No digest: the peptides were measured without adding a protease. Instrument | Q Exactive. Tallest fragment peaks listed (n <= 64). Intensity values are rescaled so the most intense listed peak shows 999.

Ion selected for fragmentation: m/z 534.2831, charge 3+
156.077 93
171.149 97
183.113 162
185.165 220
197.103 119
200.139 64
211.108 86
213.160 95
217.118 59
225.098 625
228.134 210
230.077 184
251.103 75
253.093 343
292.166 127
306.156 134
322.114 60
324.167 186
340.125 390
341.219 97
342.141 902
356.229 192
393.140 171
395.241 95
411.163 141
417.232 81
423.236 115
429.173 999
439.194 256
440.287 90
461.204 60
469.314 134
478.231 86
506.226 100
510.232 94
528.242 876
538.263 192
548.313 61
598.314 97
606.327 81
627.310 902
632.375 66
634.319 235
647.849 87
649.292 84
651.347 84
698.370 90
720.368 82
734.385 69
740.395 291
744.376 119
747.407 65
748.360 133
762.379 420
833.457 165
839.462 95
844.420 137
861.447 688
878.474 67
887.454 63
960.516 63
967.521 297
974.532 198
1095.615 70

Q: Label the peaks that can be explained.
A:
342.141 → y3
429.173 → y4
528.242 → y5
627.310 → y6
740.395 → y7
839.462 → y8
967.521 → y10
1095.615 → y11
548.313 → y11(2+)
744.376 → y14(2+)
228.134 → b2
506.226 → b4
634.319 → b5
762.379 → b7
861.447 → b8
974.532 → b9
411.163 → y4-H2O
510.232 → y5-H2O
211.108 → b2-NH3
844.420 → b8-NH3
200.139 → a2
478.231 → a4
606.327 → a5
734.385 → a7
833.457 → a8
185.165 → int(VI-CO)
197.103 → int(SH-CO)
213.160 → int(VI)
225.098 → int(SH)
230.077 → int(ND)
253.093 → int(HD)
292.166 → int(YK)
306.156 → int(VSH-H2O)
322.114 → int(SHD-H2O)
324.167 → int(VSH)
340.125 → int(SHD)
341.219 → int(GAVI)
356.229 → int(KGAV)
393.140 → int(NDY)
423.236 → int(VVSH)
439.194 → int(VSHD)

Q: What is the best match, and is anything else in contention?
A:
1) INDYKGAVIVVSHDA | 0.99